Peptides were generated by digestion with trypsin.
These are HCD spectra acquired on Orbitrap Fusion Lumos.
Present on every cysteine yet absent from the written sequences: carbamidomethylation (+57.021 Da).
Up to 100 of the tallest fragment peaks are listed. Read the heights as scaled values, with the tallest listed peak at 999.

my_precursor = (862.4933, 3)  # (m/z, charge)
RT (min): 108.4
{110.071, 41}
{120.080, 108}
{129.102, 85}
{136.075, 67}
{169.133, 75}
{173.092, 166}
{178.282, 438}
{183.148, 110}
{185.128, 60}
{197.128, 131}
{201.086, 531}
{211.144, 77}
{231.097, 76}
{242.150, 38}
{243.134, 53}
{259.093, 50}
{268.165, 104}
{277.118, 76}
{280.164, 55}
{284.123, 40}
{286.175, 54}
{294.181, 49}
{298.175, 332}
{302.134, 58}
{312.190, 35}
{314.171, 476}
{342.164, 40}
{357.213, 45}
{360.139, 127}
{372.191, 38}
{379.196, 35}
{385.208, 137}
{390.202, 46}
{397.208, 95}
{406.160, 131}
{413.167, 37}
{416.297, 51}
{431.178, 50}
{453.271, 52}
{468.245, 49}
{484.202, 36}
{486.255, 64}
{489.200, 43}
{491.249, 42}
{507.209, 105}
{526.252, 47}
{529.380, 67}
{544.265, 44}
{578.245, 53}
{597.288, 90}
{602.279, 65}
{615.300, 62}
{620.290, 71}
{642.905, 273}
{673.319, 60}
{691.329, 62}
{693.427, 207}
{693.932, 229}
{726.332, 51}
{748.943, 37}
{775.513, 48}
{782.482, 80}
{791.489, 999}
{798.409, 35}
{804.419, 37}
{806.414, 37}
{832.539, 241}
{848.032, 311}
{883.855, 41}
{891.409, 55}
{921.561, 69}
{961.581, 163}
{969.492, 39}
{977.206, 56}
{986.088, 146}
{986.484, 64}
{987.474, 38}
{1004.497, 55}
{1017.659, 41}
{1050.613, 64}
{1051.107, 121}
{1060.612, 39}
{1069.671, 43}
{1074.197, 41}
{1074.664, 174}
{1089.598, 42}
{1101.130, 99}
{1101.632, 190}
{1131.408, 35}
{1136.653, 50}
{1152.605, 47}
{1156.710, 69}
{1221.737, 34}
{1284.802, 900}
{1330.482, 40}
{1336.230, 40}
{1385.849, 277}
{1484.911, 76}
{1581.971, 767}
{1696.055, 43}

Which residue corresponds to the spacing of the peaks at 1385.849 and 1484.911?
Measured gap 99.062 versus residue mass 99.068: a match to valine (V).

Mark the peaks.
* 120.080 = immonium F
* 129.102 = y1-H2O
* 169.133 = internal PV-CO
* 173.092 = a2
* 183.148 = internal LP-CO
* 185.128 = internal LA
* 197.128 = internal PV
* 201.086 = b2
* 211.144 = internal LP
* 231.097 = internal TE
* 243.134 = internal EL
* 259.093 = internal EE
* 277.118 = internal EF
* 280.164 = internal PVT-H2O
* 284.123 = internal ATE-H2O
* 286.175 = a3
* 294.181 = internal TPI-H2O
* 298.175 = internal PVT
* 302.134 = internal ATE
* 312.190 = internal TPI
* 314.171 = b3
* 357.213 = a4
* 360.139 = internal TEE
* 372.191 = internal EFL-H2O
* 385.208 = b4
* 390.202 = internal EFL
* 406.160 = internal EEF
* 416.297 = y3
* 431.178 = internal ATEE
* 453.271 = internal PILE
* 468.245 = b5-H2O
* 486.255 = b5
* 507.209 = internal TEEF
* 529.380 = y4
* 597.288 = b6-H2O
* 615.300 = b6
* 642.905 = y11++
* 693.427 = y12++
* 693.932 = y12++ 13C
* 726.332 = b7-H2O
* 775.513 = y6
* 782.482 = y14-H2O++
* 791.489 = y14++
* 832.539 = y7
* 848.032 = y15++
* 891.409 = b8
* 921.561 = y16++
* 961.581 = y8
* 986.088 = y17++
* 986.484 = b9-H2O
* 1004.497 = b9
* 1050.613 = y18++
* 1051.107 = y18++ 13C
* 1074.664 = y9
* 1101.130 = y19++
* 1101.632 = y19++ 13C
* 1136.653 = y20++
* 1284.802 = y11
* 1385.849 = y12
* 1484.911 = y13
* 1581.971 = y14

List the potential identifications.
AELATEEFLPVTPILEGFVILRK
Assignment confidence: secure
Close rivals: -